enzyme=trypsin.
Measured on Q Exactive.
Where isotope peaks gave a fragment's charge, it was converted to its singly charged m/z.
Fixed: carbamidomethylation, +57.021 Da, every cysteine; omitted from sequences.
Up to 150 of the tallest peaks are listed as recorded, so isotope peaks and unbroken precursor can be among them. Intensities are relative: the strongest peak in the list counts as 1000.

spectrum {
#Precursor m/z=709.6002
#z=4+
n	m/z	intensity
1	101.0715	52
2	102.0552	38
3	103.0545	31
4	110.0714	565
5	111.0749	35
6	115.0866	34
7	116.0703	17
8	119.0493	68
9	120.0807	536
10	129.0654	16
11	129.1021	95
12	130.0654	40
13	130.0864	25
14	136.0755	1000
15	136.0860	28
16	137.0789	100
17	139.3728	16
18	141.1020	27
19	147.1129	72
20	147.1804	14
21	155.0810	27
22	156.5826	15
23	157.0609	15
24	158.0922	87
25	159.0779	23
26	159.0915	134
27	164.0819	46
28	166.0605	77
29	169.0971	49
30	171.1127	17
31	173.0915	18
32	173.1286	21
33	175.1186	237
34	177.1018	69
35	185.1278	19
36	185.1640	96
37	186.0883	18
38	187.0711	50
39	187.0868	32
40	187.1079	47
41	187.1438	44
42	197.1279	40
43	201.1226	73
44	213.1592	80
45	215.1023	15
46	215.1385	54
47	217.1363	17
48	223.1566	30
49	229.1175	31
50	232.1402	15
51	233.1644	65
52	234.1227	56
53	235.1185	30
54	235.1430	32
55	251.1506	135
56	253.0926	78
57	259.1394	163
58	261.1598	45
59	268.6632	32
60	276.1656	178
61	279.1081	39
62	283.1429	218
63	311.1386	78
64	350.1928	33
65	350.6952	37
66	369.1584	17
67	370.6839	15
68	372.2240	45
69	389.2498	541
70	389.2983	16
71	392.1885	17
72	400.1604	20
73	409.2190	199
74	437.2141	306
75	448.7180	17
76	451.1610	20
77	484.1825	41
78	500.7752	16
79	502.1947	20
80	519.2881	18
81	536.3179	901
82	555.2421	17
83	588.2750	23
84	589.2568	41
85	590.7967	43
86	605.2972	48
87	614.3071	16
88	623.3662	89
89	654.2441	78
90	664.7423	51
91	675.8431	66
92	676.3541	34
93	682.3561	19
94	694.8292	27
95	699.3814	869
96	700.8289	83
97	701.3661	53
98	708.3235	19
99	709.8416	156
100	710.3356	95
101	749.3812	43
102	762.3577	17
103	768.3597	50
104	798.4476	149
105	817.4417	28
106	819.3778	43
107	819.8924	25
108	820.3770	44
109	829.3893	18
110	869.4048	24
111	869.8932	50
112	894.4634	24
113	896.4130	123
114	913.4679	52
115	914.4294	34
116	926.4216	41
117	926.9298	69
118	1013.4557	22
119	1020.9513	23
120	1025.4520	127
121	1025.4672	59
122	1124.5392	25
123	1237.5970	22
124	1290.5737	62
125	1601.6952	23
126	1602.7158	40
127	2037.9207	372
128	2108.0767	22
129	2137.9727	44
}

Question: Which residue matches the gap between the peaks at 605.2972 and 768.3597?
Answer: That is a gap of 163.0625, so it matches tyrosine (Y) (residue mass 163.0633).

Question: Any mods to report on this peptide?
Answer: No reportable modification.

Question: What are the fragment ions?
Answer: 175.1186 -> y1 +R; 276.1656 -> y2 +T; 389.2498 -> y3 +L; 536.3179 -> y4 +F; 268.6632 -> y4^2+; 699.3814 -> y5 +Y; 350.1928 -> y5^2+; 798.4476 -> y6 +V; 913.4679 -> y7 +D; 187.0711 -> b2 +AD; 437.2141 -> b4 +IH; 605.2972 -> b6 +PA; 768.3597 -> b7 +Y; 896.4130 -> b8 +Q; 448.7180 -> b8^2+; 1025.4672 -> b9 +E; 1124.5392 -> b10 +V; 1237.5970 -> b11 +L; 869.4048 -> b15^2+; 926.4216 -> b16^2+ +N; 2037.9207 -> b18 +AD; 158.0922 -> y1-NH3; 259.1394 -> y2-NH3; 372.2240 -> y3-NH3; 519.2881 -> y4-NH3; 682.3561 -> y5-NH3; 159.0779 -> a2; 409.2190 -> a4; 141.1020 -> int PA-CO; 169.0971 -> int PA; 185.1640 -> int VL-CO; 186.0883 -> int NA; 187.1079 -> int DV-CO; 187.1438 -> int LT-CO; 197.1279 -> int LT-H2O; 201.1226 -> int DI-CO; 213.1592 -> int VL; 215.1023 -> int DV; 215.1385 -> int LT; 223.1566 -> int IH-CO; 229.1175 -> int DI; 233.1644 -> int LF-CO; 235.1185 -> int HP; 251.1506 -> int IH; 253.0926 -> int HD; 261.1598 -> int LF; 283.1429 -> int YF-CO; 311.1386 -> int YF; 400.1604 -> int FHD; 589.2568 -> int PAYQE; 101.0715 -> immonium Q; 102.0552 -> immonium E; 110.0714 -> immonium H; 120.0807 -> immonium F; 136.0755 -> immonium Y; 111.0749 -> immonium H M+1; 137.0789 -> immonium Y M+1; 926.9298 -> b16^2+ M+1

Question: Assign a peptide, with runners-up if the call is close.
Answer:
1) ADIHPAYQEVLFHDTNADVYFLTR 99%

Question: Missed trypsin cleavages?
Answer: The peptide contains none.